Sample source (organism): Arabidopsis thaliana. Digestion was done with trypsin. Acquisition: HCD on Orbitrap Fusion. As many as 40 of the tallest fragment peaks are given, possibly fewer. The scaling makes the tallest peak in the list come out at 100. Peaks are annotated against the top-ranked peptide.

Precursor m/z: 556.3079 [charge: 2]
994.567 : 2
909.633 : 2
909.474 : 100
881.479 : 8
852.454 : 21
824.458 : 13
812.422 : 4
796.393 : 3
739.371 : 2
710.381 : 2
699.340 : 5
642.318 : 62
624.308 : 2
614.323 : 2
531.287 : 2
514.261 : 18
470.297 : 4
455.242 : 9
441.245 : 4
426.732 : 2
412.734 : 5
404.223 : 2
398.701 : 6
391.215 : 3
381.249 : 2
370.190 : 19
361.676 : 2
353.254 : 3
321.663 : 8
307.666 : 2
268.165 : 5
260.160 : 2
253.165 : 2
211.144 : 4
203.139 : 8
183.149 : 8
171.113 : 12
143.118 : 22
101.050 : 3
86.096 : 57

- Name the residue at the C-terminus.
  A = alanine.

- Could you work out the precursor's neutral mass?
  Evaluating 2 × (m/z − 1.00728) gives 1110.601 Da.

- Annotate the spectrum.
  y2 +IA at 203.139, y3 +G at 260.160, y5 +PL at 470.297, b4 at 514.261, b5 +Q at 642.318, b5²⁺ at 321.663, b6 +P at 739.371, b6²⁺ at 370.190, b7 +L at 852.454, b7²⁺ at 426.732, b8 +G at 909.474, b8²⁺ at 455.242, b2-NH3 at 253.165, b5-H2O at 624.308, b6-NH3²⁺ at 361.676, a5 at 614.323, a7 at 824.458, a8 at 881.479, int(LG-CO) at 143.118, int(LG) at 171.113, int(PL-CO) at 183.149, int(PL) at 211.144, int(PLG) at 268.165, int(PLGI) at 381.249, immonium L/I at 86.096

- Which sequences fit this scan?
  IREDQPLGIA [secure]

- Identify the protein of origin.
  Large ribosomal subunit protein uL5c (RPL5, O04603), residues 134 to 143.

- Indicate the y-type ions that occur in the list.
  y2, y3 and y5.

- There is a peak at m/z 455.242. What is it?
  m/z 455.242 is b8²⁺: the first 8 residues (IREDQPLG), charge 2+.